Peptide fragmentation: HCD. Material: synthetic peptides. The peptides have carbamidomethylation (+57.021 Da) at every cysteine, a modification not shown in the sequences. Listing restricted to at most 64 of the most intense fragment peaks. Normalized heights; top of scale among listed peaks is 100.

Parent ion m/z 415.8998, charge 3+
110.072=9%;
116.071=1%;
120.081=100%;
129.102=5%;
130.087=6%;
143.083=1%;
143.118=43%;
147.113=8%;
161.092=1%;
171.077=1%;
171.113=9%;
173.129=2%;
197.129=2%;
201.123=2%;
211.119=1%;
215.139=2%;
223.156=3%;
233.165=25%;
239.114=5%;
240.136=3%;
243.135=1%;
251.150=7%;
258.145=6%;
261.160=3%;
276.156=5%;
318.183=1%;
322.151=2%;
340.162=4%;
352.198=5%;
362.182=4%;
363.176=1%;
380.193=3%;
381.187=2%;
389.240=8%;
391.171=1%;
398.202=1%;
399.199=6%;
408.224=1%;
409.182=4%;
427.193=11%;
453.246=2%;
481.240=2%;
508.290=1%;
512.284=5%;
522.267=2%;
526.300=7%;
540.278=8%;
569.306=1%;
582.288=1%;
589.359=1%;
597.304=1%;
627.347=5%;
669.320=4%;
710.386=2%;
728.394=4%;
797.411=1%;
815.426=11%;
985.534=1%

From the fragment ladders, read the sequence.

Precursor m/z = 415.8998, charge = 3+, neutral mass = 1244.678 Da.

Start at 19.018 (water plus a proton) and follow the y series from the C-terminus:
y1 147.113: +128.095 = K
y2 276.156: +129.043 = E
y3 389.240: +113.084 = L/I
y4 526.300: +137.060 = H
y5 627.347: +101.047 = T
y6 728.394: +101.047 = T
y7 815.426: +87.032 = S
y9 985.534: +170.108 = tentatively A + V, or G + L/I, order unknown
The gap from the last y ion to the whole peptide (MH+) is 260.15, which corresponds to tentatively F + L/I, order unknown

b ions in order from the N-terminus, measured from a proton (1.007):
b2 261.160: +260.153 = tentatively F + L/I, order unknown
b3 318.183: +57.023 = G

Across the two ladders, b 318.183 to the complement of y 815.426: 113.08 = L/I

That gives [260.153 Da]GLSTTHLEK; these steps do not settle the rest. L is written for L/I.

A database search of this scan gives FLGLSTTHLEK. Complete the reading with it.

FL weighs 260.152, for the gap of 260.153.
Total: 1244.676 Da calculated, 1244.678 Da from the precursor.

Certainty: very high
Marked peaks: 110.07 immonium H; 120.08 immonium F; 129.10 y1-H2O; 130.09 y1-NH3; 143.12 internal LG-CO; 147.11 y1; 171.11 internal LG; 173.13 internal LS-CO; 201.12 internal LS; 211.12 internal TH-CO; 215.14 internal LE-CO; 223.16 internal HL-CO; 233.17 a2; 239.11 internal TH; 243.14 internal LE; 251.15 internal HL; 258.15 y2-H2O; 261.16 b2; 276.16 y2; 318.18 b3; 322.15 internal TTH-H2O; 340.16 internal TTH; 352.20 internal THL; 362.18 internal HLE-H2O; 380.19 internal HLE; 389.24 y3; 427.19 internal STTH; 453.25 internal TTHL; 481.24 internal THLE; 508.29 y4-H2O; 526.30 y4; 627.35 y5; 710.39 y6-H2O; 728.39 y6; 797.41 y7-H2O; 815.43 y7; 985.53 y9